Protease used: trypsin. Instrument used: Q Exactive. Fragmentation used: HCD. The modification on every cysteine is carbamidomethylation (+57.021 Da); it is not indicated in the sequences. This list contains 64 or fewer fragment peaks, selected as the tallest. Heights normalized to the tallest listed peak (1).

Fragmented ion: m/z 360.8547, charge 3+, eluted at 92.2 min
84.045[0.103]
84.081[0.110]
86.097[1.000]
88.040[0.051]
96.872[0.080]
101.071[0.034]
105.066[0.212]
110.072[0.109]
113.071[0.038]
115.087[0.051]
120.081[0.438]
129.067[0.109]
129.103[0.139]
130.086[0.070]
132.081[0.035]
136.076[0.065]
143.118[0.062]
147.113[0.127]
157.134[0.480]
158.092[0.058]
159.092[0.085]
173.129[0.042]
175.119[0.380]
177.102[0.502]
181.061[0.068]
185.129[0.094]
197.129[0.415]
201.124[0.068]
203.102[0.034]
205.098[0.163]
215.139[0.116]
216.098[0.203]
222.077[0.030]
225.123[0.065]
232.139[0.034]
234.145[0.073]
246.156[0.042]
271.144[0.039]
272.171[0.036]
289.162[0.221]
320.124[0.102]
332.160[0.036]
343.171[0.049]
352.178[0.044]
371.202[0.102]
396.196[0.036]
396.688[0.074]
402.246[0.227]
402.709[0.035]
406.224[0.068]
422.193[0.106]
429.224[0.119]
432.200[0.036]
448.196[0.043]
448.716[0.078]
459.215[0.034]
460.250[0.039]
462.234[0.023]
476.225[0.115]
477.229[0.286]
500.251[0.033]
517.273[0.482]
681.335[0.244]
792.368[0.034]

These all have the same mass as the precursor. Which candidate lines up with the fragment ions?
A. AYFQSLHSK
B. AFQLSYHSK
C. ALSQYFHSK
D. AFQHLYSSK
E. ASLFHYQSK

ALSQYFHSK, listed as C.

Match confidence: 98%
What each peak is:
86.097  imm L/I
177.102  y3-H2O 2+
157.134  a2
120.081  imm F
681.335  y5
216.098  int. SQ
129.103  y1-H2O
147.113  y1
84.081  imm K-NH3
110.072  imm H
84.045  imm Q-NH3
371.202  y3
185.129  b2
448.716  y7 2+
396.688  y6-NH3 2+
234.145  y2
130.086  y1-NH3
201.124  int. LS
136.076  imm Y
448.196  int. YFH
173.129  int. LS-CO
396.196  y6-H2O 2+
101.071  imm Q
792.368  y6-NH3
459.215  b8-NH3 2+